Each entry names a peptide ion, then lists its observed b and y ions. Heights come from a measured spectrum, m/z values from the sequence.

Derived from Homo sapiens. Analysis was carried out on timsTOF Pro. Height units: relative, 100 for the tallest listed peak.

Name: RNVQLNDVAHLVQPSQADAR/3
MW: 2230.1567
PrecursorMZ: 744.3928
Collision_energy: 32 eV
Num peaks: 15
470.254 68 b8²⁺
505.773 90 b9²⁺
560.279 32 y5
574.302 34 b10²⁺
611.320 100 y11²⁺
611.362 56 b5
630.844 77 b11²⁺
646.839 34 y12²⁺
680.378 60 b12²⁺
744.363 68 y7
744.408 31 b13²⁺
840.432 14 b7
872.422 44 y8
971.490 52 y9
1010.538 14 b9

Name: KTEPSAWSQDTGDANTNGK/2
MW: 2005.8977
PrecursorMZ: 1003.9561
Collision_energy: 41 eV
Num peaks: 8
204.134 93 y2
318.177 100 y3
359.193 63 b3
533.268 25 y5
604.305 40 y6
877.401 45 y9
992.428 46 y10
1130.511 29 b10

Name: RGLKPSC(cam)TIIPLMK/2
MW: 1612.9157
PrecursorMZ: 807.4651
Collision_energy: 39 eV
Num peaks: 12
278.153 52 y2
327.214 14 b3
391.237 18 y3
455.309 17 b4
488.290 100 y4
552.362 5 b5
601.374 23 y5
639.394 21 b6
900.472 19 b8
1013.556 18 b9
1126.640 22 b10
1336.777 23 b12

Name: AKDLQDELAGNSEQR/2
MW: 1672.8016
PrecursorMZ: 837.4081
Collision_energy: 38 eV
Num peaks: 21
303.178 42 y2
315.166 92 b3
428.250 60 b4
432.220 18 y3
519.252 81 y4
556.309 73 b5
633.295 19 y5
671.336 76 b6
690.317 100 y6
761.354 97 y7
800.378 61 b7
874.438 100 y8
913.463 89 b8
984.500 66 b9
1003.480 77 y9
1041.521 53 b10
1118.507 19 y10
1246.566 63 y11
1359.650 68 y12
1371.639 53 b13
1474.677 16 y13

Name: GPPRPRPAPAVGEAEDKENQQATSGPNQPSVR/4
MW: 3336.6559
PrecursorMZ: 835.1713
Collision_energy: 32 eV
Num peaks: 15
458.272 73 y4
577.333 100 b12²⁺
641.854 57 b13²⁺
797.426 47 y7
799.408 55 b16²⁺
806.887 30 y15²⁺
854.448 13 y8
927.977 33 b18²⁺
941.480 52 y9
1042.528 65 y10
1049.027 24 b20²⁺
1113.565 53 y11
1241.623 55 y12
1255.099 59 y24²⁺
1271.126 61 b25²⁺

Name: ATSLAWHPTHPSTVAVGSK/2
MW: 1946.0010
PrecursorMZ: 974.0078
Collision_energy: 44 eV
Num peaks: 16
291.166 51 y3
373.208 42 b4
390.235 28 y4
444.245 8 b5
461.272 25 y5
560.340 28 y6
630.325 17 b6
661.388 17 y7
767.383 100 b7
845.473 67 y9
965.484 17 b9
982.532 14 y10
1083.579 21 y11
1102.543 42 b10
1180.632 31 y12
1317.691 19 y13

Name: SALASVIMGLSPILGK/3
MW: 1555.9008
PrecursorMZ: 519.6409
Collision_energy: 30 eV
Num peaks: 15
204.134 28 y2
272.160 22 b3
307.697 83 y6²⁺
317.218 55 y3
343.198 47 b4
430.230 32 b5
430.302 39 y4
458.270 29 y9²⁺
527.355 88 y5
614.387 37 y6
642.382 60 b7
643.381 43 y13²⁺
727.471 29 y7
784.493 100 y8
915.533 75 y9

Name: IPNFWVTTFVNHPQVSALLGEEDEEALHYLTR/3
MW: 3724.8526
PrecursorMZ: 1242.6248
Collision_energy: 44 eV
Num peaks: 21
276.167 58 y2
389.251 67 y3
472.255 14 b4
658.335 76 b5
689.373 86 y5
757.403 67 b6
802.457 28 y6
873.494 65 y7
890.962 14 b15²⁺
894.444 100 y15²⁺
973.479 94 y17²⁺
1083.081 33 b19²⁺
1111.591 40 b20²⁺
1135.569 35 y20²⁺
1204.098 67 y21²⁺
1205.635 29 b10
1261.120 78 y22²⁺
1310.654 28 y23²⁺
1485.236 54 y26²⁺
1561.713 76 y13
1627.809 31 y28²⁺

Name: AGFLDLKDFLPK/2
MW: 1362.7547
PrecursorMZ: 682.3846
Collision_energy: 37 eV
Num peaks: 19
244.166 100 y2
276.134 59 b3
357.250 23 y3
389.218 27 b4
504.245 35 b5
504.318 16 y4
617.329 33 b6
619.345 70 y5
745.424 41 b7
747.440 31 y6
860.451 24 b8
860.524 56 y7
975.551 36 y8
1007.520 15 b9
1088.635 16 y9
1120.604 24 b10
1217.656 28 b11
1235.703 6 y10
1292.725 8 y11

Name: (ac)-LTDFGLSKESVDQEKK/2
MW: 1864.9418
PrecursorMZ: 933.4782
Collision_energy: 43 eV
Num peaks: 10
275.208 49 y2
372.177 29 b3
647.336 72 y5
776.383 11 b7
833.436 22 y7
904.477 25 b8
962.479 22 y8
1033.520 100 b9
1090.574 32 y9
1290.690 26 y11

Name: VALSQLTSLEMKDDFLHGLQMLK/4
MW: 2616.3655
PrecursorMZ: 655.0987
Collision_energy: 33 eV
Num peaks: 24
284.197 100 b3
371.229 35 b4
391.237 99 y3
413.734 62 y7²⁺
470.276 13 y8²⁺
499.287 27 b5
519.296 11 y4
543.810 98 y9²⁺
601.324 26 y10²⁺
632.380 42 y5
658.837 25 y11²⁺
689.401 64 y6
722.884 43 y12²⁺
766.387 13 b14²⁺
788.405 63 y13²⁺
826.460 64 y7
852.926 79 y14²⁺
909.468 68 y15²⁺
939.544 39 y8
952.984 36 y16²⁺
964.993 39 b17²⁺
1003.508 22 y17²⁺
1060.050 43 y18²⁺
1575.802 12 y13

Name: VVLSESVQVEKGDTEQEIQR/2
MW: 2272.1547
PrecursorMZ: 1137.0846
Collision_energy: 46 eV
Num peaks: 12
312.228 100 b3
416.262 42 y3
528.303 19 b5
615.335 59 b6
714.403 17 b7
842.462 84 b8
903.453 77 y7
1018.480 19 y8
1075.501 80 y9
1198.668 64 b11
1203.596 31 y10
1332.639 20 y11